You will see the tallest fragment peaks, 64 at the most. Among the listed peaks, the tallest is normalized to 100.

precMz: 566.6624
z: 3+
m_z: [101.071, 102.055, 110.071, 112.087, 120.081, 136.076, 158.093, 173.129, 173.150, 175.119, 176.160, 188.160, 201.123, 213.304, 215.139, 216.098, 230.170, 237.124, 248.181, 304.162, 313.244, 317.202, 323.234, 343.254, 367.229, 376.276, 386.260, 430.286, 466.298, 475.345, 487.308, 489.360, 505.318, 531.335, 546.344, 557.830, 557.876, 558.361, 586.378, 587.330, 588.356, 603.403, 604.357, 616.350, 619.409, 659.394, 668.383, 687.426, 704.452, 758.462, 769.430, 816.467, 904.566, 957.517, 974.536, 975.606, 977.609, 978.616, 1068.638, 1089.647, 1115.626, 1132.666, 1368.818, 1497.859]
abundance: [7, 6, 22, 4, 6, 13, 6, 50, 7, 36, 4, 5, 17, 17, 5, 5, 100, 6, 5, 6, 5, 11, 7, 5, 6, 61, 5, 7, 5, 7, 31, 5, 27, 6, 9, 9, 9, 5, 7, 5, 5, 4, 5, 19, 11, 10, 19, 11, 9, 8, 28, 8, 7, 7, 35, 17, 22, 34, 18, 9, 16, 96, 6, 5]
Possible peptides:
- TVEK(tmt)ELTYEK(tmt) 0.99
Modified residues: a TMT 6/10/11-plex tag on K4 and a TMT 6/10/11-plex tag on K10 | Chemical formula: C71[13C]8H130N14[15N]2O24 | Theoretical neutral mass: 1696.9653 Da | Mass error: +0.0 ppm | Explained intensity: 42% | Backbone bonds with an ion: 8 of 9 | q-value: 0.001 | Source protein: Serpin B6 (SERPINB6, P35237) | Protein positions: 243-252 | Protein's organism: Homo sapiens | Order taken from the database: T1-V2
Ion assignments: imm(E) = 102.055; imm(Y) = 136.076; a2 = 173.129; b2 = 201.123; tag ion = 230.170; y1 = 376.276; y2-H2O = 487.308; y2 = 505.318; VEK(tmt) internal = 586.378; EK(tmt)E internal = 616.350; y3 = 668.383; b4 = 687.426; y4 = 769.430; b5 = 816.467; y7 = 1368.818; y8 = 1497.859

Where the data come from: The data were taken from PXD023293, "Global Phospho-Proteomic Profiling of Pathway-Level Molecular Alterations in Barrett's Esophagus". Taxonomy: Homo sapiens. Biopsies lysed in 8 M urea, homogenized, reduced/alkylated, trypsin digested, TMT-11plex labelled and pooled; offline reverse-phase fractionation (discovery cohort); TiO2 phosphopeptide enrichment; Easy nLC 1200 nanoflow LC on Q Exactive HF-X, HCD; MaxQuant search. The protease here was trypsin. Instrument of acquisition: Q Exactive HF-X. Charge deconvolution was applied to those fragments whose charge was readable.